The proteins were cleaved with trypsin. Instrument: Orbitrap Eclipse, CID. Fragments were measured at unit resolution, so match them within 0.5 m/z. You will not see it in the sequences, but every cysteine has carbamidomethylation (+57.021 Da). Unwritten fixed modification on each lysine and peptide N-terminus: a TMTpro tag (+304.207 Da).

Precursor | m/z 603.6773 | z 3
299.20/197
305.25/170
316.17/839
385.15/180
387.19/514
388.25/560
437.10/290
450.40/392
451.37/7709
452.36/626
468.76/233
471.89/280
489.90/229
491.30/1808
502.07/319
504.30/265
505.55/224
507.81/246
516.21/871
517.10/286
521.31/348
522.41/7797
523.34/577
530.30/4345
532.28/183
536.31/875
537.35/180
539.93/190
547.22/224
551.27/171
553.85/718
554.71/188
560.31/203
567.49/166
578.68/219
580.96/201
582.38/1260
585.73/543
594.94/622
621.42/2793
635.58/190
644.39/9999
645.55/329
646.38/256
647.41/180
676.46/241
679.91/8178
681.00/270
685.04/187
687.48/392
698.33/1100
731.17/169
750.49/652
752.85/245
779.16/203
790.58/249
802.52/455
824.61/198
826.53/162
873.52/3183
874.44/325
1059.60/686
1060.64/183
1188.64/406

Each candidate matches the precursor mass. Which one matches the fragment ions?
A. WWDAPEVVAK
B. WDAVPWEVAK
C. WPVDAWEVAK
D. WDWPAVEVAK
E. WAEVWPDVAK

(C)
A count of matched b and y ions gives 5 for A, 10 for B, 12 for C, 7 for D and 7 for E.

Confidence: high, 99%
Ion assignments: 451.37 y1 | 522.41 y2 | 621.42 y3 | 750.49 y4 | 468.76 y5^2 | 491.30 b1 | 687.48 b3 | 802.52 b4 | 873.52 b5 | 1059.60 b6 | 530.30 b6^2 | 1188.64 b7 | 594.94 b7^2 | 644.39 b8^2 | 679.91 b9^2 | 521.31 b6-H2O^2 | 560.31 a2 | 452.36 y1 M+1 | 523.34 y2 M+1 | 874.44 b5 M+1 | 1060.64 b6 M+1